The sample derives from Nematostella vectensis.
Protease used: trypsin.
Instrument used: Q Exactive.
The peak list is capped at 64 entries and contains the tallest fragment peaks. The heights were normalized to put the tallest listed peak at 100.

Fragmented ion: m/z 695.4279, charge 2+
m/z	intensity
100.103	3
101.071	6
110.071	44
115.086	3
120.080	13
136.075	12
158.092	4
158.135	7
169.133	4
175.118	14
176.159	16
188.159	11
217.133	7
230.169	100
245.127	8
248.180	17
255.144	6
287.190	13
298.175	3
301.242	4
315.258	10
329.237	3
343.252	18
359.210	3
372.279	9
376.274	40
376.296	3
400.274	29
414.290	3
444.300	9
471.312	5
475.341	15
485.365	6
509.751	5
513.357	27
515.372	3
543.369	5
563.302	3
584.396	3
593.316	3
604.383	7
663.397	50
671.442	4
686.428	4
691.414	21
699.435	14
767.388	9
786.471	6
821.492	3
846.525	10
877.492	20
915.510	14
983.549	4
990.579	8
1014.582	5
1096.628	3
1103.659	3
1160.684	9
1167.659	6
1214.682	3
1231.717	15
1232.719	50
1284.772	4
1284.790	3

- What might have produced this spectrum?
  [TMT6plex]-GLLWSEVK[TMT6plex] (0.99)

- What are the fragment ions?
  whole tag = 230.169, y1 = 376.274, b2 = 400.274, b3 = 513.357, y4 = 691.414, y5 = 877.492, y2 = 475.341, b4 = 699.435, b6 = 915.510, b1 = 287.190, a2 = 372.279, y6 = 990.579, y3 = 604.383, a3 = 485.365, b5 = 786.471, b7 = 1014.582, a4 = 671.442, y7 = 1103.659

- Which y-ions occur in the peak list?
  y1, y2, y3, y4, y5, y6 and y7.

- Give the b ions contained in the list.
  b1, b2, b3, b4, b5, b6 and b7.

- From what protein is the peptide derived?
  Chitin-binding type-2 domain-containing protein (NEMVEDRAFT_v1g224063, A8DUW3), residues 280 to 287 (other genes whose proteins hold it: 1).